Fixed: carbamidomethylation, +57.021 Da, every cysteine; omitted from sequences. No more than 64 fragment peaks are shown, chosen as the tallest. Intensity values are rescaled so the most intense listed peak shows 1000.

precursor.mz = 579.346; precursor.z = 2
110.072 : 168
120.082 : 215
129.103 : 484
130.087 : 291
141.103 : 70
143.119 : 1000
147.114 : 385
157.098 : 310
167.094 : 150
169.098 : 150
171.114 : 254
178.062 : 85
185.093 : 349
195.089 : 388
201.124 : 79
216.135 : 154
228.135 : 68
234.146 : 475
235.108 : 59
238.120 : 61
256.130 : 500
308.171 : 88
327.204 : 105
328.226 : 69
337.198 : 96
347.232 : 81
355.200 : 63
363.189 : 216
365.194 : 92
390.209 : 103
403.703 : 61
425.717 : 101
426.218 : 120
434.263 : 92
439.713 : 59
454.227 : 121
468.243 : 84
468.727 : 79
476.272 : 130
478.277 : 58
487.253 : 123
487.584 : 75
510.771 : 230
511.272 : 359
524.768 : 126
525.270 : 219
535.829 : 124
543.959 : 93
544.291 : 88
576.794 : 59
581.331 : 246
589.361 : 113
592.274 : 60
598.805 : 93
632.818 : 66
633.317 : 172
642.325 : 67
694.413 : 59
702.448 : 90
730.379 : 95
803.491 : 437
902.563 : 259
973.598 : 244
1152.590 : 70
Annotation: 147.114 y1 +K, 363.189 y3 +SE, 476.272 y4 +I, 589.361 y5 +L, 702.448 y6 +L, 803.491 y7 +T, 902.563 y8 +V, 973.598 y9 +A, 535.829 y10++ +P, 185.093 b2 +SP, 256.130 b3 +A, 355.200 b4 +V, 129.103 y1-H2O, 130.087 y1-NH3, 238.120 b3-H2O, 157.098 a2, 228.135 a3, 327.204 a4, 328.226 int. TLL
Call: SPAVTLLISEK (prob. 95%)
PTMs: none
Backbone bonds with an ion: 9 of 10
Protein's organism: Homo sapiens
Measured neutral mass: 1156.677 Da
Peptide ends: one end was not made by the enzyme

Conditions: The specimen is from Homo sapiens. The proteins were cleaved with trypsin. For these measurements the instrument was Q Exactive and fragmentation was done by HCD.